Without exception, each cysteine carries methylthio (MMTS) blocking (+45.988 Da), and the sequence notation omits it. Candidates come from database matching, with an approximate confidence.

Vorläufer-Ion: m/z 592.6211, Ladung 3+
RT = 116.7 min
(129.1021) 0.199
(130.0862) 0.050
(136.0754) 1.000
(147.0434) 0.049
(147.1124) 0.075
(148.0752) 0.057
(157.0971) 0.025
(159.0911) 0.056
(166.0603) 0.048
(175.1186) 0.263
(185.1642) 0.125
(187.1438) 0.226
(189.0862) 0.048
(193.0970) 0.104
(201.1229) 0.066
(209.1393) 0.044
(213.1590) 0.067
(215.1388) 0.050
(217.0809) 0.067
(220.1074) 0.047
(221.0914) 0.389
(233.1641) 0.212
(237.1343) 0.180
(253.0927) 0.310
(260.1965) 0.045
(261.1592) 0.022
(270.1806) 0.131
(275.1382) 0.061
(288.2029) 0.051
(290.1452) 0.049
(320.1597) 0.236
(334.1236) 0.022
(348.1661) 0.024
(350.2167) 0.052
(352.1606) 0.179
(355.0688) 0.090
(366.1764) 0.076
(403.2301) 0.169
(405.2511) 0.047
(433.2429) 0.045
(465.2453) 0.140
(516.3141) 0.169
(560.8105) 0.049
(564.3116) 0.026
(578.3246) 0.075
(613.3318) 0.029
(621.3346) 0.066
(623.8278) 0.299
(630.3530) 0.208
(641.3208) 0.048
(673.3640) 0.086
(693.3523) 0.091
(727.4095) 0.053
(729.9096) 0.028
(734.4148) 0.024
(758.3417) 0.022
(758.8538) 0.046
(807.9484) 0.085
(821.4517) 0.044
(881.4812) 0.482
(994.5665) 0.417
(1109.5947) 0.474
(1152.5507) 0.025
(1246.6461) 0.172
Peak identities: [(129.1021, "y1-18"), (130.0862, "y1-17"), (147.1124, "y1"), (233.1641, "a2"), (260.1965, "y2"), (261.1592, "b2"), (578.3246, "y5"), (693.3523, "y6"), (758.3417, "y13(2+)"), (821.4517, "y7"), (1152.5507, "y10")]
Peptide candidates:
- FLSEFTDDKN(+0.98)GNFLK 90%
Mods: deamidation on N10 | Monoisotopic mass: 1774.8414 Da | Error: +0.1 ppm | Precursor neutral mass: 1774.841 Da | Residues the ladder does not order: F1-L2, S3-F5, T6-D8, G11-F13

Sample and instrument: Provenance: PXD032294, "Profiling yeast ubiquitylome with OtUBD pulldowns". This one is from Saccharomyces cerevisiae. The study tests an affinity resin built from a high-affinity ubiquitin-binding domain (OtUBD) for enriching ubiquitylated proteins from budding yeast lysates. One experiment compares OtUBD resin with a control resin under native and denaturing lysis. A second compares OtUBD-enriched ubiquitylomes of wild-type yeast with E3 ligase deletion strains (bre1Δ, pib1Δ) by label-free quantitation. Sample conditions: material: whole cell lysate, affinity pulldown eluate; medium: YPD; time: mid-exponential phase. Protein digestion was performed with trypsin. Data acquired on Q Exactive.